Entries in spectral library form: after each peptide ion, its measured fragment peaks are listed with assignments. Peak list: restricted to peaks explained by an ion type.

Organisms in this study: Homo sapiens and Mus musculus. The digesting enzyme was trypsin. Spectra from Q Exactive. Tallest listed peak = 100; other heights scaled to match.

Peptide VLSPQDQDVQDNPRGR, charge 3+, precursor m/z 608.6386
157.097 11 int(SP-CO)
173.128 2 int(LS-CO)
185.092 5 int(SP)
185.165 64 a2
198.124 2 int(PQ-CO)
201.123 7 int(LS)
213.159 40 b2
226.119 9 int(PQ)
232.140 6 y2
244.090 3 int(QD)
295.139 6 int(SPQ-H2O)
313.150 3 int(SPQ)
341.145 4 int(PQD)
357.687 4 y6++
421.714 7 y7++
428.175 4 int(SPQD)
468.267 3 y4-NH3
471.249 25 y8++
485.293 4 y4
508.909 96 y13+++
528.762 10 y9++
537.920 15 y14+++
582.308 5 y5-NH3
583.784 3 y10-H2O++
592.791 41 y10++
599.338 23 y5
650.305 59 y11++
705.329 7 y12-H2O++
705.823 25 y12-NH3++
714.333 39 y12++
762.861 85 y13++
797.366 8 y14-H2O++
806.376 100 y14++
825.402 5 b15++
862.919 14 y15++
941.488 9 y8
How sure: 99%

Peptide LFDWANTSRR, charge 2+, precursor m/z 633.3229
112.087 6 Imm-R-NH3
120.081 16 Imm-F
159.091 10 Imm-W
175.119 23 y1
230.129 2 int(WA-CO)
233.164 26 a2
258.124 2 int(WA)
261.159 8 b2
263.102 1 int(FD)
274.117 2 int(DW-CO)
302.115 2 int(DW)
317.176 2 y5++
352.692 3 y6++
373.150 2 int(DWA)
376.186 13 b3
418.251 2 y3
436.728 3 y7-H2O++
437.220 4 y7-NH3++
445.732 100 y7++
494.733 2 y8-NH3++
502.269 2 y4-NH3
503.246 9 y8++
534.270 2 a4
562.266 2 b4
568.271 2 y9-NH3++
576.779 11 y9++
616.315 10 y5-NH3
624.316 10 parent-H2O++
687.351 12 y6-NH3
704.374 5 y6
873.428 9 y7-NH3
890.457 2 y7
988.455 17 y8-NH3
1005.482 4 y8
1135.522 5 y9-NH3
How sure: 99%

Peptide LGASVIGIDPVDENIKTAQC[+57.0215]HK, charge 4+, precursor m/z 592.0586
171.112 39 b2
201.123 21 int(ID-CO)
229.118 13 int(ID)
284.168 10 y2
286.140 18 int(GID)
311.170 10 b4-H2O
312.155 19 int(DPV)
315.166 11 int(GASV)
399.224 11 int(IGID)
400.255 17 a5
410.241 17 b5-H2O
428.248 21 b5
513.922 37 y13+++
541.339 9 b6
552.267 12 y14+++
580.345 13 b7-H2O
598.352 11 b7
614.808 10 y10++
643.301 9 y5
663.812 10 y11-NH3++
668.327 9 int(PVDENI)
672.319 60 y11++
721.854 28 y12++
726.338 11 y6-H2O
744.345 33 y6
761.880 14 y13-NH3++
770.379 100 y13++
827.896 28 y14++
828.397 32 y14++ isotope
855.411 9 y7-NH3
872.439 20 y7
912.957 10 y16++
913.452 13 y16++ isotope
985.517 9 y8
1343.632 10 y11
How sure: 99%